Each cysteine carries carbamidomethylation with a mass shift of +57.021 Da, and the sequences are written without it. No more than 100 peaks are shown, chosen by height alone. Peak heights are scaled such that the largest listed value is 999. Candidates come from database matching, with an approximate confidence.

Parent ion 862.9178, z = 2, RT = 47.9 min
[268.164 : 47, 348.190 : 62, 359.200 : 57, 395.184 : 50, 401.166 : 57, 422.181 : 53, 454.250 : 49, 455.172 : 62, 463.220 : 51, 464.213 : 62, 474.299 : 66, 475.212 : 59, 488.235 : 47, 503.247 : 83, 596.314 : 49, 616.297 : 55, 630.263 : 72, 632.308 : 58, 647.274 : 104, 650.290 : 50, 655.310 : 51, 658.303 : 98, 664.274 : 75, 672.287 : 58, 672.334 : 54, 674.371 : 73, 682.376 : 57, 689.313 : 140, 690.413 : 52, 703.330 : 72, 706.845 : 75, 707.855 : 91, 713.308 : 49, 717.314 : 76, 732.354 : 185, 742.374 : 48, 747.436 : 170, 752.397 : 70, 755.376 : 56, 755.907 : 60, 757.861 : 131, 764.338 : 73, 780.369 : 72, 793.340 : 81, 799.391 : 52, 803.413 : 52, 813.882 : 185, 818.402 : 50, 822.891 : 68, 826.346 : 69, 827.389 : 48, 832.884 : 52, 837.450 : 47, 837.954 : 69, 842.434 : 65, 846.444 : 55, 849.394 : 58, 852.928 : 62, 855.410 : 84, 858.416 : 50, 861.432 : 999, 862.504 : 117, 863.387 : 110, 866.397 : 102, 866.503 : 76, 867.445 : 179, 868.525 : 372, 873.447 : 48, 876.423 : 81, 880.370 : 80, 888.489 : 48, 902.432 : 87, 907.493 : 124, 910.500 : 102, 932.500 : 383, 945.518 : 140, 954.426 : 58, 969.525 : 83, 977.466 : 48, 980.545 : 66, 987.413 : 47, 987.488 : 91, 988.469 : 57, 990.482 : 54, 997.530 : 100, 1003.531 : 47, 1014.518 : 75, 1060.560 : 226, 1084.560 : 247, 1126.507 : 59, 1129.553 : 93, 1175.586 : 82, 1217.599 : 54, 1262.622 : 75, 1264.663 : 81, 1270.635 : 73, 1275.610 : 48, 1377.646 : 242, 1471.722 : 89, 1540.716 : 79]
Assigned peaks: 474.299 y4, 932.500 y8, 1003.531 y9 +A, 1060.560 y10 +G, 1175.586 y11 +D, 1262.622 y12 +S, 1377.646 y13 +D, 689.313 y13^2, 1540.716 y14 +Y, 827.389 y15^2 +L, 348.190 b3 +ALY, 463.220 b4 +D, 793.340 b8, 880.370 b9 +S, 818.402 y15-18^2, 647.274 b6-18
Rank 1: ALYDSDGASIEESVLR
Confidence: 0.99
Also possible: none close
PTMs: none
Molecular formula: C73H117N19O29
Precursor mass error: -3.1 ppm
Intensity explained: 19%
Observed mass: 1723.821 Da
Residues whose order the peaks leave open: I10-E12, S13-R16

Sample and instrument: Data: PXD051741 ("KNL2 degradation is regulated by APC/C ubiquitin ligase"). The sample was prepared from Arabidopsis thaliana. Sample details: extract: IgG bead affinity purification, in-gel tryptic digest. Digestion enzyme: trypsin. Measurements were performed with maXis as the instrument.